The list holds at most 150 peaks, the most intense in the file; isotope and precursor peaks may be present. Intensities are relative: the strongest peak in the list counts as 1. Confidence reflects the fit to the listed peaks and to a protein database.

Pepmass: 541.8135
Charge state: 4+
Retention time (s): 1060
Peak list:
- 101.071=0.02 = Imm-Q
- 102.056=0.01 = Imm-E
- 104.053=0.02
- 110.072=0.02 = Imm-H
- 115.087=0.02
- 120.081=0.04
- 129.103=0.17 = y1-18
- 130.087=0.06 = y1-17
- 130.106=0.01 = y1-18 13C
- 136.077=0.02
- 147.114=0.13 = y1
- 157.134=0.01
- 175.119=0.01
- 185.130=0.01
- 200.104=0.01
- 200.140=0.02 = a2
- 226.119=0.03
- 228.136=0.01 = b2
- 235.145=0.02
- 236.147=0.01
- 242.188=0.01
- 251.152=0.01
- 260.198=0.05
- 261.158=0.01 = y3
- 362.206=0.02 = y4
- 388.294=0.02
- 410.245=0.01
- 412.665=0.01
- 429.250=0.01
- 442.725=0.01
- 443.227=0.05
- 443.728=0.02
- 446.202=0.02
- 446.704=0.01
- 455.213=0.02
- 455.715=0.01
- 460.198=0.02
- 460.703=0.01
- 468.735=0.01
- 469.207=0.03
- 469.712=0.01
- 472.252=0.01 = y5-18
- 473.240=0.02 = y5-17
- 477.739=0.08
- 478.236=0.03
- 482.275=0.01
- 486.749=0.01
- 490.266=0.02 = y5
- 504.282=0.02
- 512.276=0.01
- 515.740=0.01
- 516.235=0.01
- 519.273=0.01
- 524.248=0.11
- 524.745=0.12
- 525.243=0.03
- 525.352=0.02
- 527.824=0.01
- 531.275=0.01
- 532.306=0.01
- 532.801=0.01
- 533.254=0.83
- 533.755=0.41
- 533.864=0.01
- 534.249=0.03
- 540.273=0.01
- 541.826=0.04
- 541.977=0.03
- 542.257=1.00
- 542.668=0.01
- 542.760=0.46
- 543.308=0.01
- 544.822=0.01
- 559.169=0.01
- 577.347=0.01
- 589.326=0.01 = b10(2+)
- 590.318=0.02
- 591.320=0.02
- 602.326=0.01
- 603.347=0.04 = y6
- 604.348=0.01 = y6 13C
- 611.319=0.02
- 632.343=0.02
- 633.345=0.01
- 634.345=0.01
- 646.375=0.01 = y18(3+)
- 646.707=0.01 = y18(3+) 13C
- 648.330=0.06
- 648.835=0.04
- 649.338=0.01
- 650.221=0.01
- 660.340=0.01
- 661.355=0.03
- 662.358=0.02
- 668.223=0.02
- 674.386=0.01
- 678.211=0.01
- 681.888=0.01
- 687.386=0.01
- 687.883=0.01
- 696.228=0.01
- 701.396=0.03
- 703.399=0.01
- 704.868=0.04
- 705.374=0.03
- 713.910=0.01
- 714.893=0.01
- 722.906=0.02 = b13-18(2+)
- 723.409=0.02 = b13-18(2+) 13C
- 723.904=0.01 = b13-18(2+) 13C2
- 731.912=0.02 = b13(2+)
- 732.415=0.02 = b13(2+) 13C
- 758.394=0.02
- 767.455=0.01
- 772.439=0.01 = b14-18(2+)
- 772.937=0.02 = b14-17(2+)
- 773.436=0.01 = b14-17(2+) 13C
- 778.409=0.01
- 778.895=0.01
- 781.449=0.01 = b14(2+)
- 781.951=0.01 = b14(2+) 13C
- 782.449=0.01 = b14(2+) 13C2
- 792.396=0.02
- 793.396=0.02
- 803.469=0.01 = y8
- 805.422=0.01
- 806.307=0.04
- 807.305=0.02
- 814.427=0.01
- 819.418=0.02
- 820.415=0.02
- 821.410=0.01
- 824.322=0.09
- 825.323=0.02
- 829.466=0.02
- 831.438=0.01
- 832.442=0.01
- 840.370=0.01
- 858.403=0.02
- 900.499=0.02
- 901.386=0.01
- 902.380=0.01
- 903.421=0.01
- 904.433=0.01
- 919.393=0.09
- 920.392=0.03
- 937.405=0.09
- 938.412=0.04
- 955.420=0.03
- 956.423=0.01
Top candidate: NLIREGKTHQLATVLQTGGK (fairly confident)
Modifications: none; Elemental formula: C93H162N30O29; Calculated monoisotopic mass: 2163.2124 Da; Mass error: +5.8 ppm; Bond coverage: 9 of 19; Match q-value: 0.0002; Taxon: Acididesulfobacillus acetoxydans

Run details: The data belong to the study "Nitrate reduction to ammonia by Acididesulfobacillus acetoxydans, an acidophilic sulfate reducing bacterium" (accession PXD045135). The sample material stems from Acididesulfobacillus acetoxydans. Digestion of the proteins employed trypsin. MS2 spectra: HCD, acquired on Orbitrap Exploris 480.